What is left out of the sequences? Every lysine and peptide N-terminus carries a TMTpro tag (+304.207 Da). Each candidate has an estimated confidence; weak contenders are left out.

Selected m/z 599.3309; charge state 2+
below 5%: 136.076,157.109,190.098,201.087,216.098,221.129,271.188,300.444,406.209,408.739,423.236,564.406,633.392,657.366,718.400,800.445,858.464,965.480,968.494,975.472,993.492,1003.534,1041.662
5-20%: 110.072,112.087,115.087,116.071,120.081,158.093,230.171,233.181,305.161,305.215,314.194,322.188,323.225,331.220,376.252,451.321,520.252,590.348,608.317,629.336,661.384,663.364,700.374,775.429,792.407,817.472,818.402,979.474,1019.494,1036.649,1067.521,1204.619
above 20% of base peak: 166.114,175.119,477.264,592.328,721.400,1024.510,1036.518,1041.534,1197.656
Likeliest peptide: GDLANTFR (high, 99%)
Molecular formula: C46[13C]7H85N13[15N]2O16
Calculated monoisotopic mass: 1196.6474 Da
Error: -0.1 ppm
Matched intensity: 38%
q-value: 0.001
From protein: All-trans retinoic acid-induced differentiation factor (ATRAID, Q6UW56)
Organism: Homo sapiens
Observed mass: 1196.647 Da
Order not shown by the fragments: G1-D2
Assignments:
mz,ion
112.09,imm(R-NH3)
120.08,imm(F)
157.11,y1-H2O
158.09,y1-NH3
175.12,y1
305.16,y2-NH3
305.22,cleaved tag
322.19,y2
406.21,y3-NH3
423.24,y3
477.26,b2
520.25,y4-NH3
590.35,b3
608.32,y5
633.39,a4
661.38,b4
721.40,y6
775.43,b5
858.46,b6-H2O
1197.66,precursor

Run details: The sample analysed here came from Homo sapiens. For digestion, trypsin was used. Measurements were performed with Q Exactive HF-X as the instrument. These are deconvoluted peaks, so an ion of higher charge, the precursor included, can appear at its 1+ m/z.